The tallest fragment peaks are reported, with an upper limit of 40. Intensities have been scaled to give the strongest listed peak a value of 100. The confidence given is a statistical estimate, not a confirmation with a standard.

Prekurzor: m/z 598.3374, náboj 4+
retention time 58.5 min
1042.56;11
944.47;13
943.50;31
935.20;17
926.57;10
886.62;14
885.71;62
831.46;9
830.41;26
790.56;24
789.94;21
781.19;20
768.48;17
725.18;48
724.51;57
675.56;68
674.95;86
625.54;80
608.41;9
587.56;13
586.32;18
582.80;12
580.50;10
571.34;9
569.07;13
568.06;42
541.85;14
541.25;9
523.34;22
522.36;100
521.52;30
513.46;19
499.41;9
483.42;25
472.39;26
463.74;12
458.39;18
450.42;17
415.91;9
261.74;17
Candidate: MRNALDEIVVDGIKTNVPLHR - 90%
Elemental formula: C103H176N32O31S
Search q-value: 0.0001
Measured neutral mass: 2389.320 Da
Peak identities:
522.36 y4
261.74 y4 2+
568.06 y10 2+
625.54 y11 2+
674.95 y12 2+
450.42 y12 3+
724.51 y13 2+
781.19 y14 2+
586.32 b5
830.41 b7
415.91 b7 2+
943.50 b8
472.39 b8 2+
1042.56 b9
571.34 b10 2+
885.71 b16 2+
935.20 b17 2+
523.34 y4 iso1
831.46 b7 iso1
944.47 b8 iso1

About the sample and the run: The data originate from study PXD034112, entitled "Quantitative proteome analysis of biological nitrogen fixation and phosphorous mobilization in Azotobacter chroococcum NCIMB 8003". Proteolytic enzyme: trypsin. MS2 spectra: CID, acquired on Orbitrap Fusion. Fragments were measured at unit resolution, so match them within 0.5 m/z.